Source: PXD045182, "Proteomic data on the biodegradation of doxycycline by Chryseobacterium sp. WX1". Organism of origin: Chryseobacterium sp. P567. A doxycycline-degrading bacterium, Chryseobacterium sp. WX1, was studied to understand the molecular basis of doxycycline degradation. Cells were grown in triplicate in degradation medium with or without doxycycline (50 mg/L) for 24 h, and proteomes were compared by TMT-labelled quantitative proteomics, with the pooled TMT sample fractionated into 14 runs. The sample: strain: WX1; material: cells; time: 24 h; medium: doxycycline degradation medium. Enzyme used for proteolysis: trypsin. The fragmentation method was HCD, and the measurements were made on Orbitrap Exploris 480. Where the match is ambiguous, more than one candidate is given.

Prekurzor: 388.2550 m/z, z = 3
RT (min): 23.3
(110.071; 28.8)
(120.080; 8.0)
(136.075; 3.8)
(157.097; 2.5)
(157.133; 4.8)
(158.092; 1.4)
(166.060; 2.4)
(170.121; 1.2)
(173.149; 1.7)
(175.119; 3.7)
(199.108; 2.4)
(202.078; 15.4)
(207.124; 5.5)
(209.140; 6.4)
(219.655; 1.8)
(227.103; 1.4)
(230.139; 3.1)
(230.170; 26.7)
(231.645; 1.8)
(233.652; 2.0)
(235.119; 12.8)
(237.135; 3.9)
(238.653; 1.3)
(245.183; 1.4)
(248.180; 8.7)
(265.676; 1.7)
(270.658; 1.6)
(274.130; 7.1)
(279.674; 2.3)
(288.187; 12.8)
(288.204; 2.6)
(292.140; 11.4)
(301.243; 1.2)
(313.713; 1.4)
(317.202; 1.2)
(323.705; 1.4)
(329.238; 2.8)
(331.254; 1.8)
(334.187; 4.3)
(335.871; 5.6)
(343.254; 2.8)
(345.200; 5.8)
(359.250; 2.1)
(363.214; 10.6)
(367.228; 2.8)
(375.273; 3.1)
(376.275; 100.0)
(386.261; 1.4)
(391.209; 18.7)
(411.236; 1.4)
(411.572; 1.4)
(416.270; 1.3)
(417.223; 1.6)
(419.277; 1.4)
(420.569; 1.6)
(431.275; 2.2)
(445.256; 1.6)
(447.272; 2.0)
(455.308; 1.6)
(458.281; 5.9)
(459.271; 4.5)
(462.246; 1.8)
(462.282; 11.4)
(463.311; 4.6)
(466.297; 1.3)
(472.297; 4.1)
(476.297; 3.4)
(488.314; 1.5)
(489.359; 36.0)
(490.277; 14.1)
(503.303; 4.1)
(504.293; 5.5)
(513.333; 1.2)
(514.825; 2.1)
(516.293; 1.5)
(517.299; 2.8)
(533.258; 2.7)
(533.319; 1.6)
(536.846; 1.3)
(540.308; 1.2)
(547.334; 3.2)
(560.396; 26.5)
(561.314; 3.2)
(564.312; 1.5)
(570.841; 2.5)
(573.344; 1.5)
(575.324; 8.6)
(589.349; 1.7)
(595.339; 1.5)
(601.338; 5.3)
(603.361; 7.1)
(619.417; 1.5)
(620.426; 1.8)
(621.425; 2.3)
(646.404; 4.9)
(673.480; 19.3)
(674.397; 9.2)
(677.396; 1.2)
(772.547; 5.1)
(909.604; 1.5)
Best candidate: VGPHIVALK(+229.16) - near certain, 99%
Mods: a TMT 6/10/11-plex tag on K9 | Elemental formula: C52[13C]4H96N13[15N]O12 | Theoretical neutral mass: 1161.7437 Da | Error: -0.4 ppm | Explained intensity: 54% | Bonds covered: 7 of 8 | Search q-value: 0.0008 | Residues the ladder does not order: V1-G2
Identified fragments: 376.28 -> y1 +K(+229.16) | 489.36 -> y2 +L | 245.18 -> y2++ | 560.40 -> y3 +A | 772.55 -> y5 +IV | 909.60 -> y6 +H | 455.31 -> y6++ | 157.10 -> b2 +VG | 391.21 -> b4 +PH | 504.29 -> b5 +I | 603.36 -> b6 +V | 674.40 -> b7 +A | 359.25 -> y1-NH3 | 363.21 -> a4 | 476.30 -> a5 | 646.40 -> a7 | 207.12 -> internal PH-CO | 235.12 -> internal PH | 292.14 -> internal GPH | 447.27 -> internal PHIV | 110.07 -> immonium H | 230.17 -> cleaved tag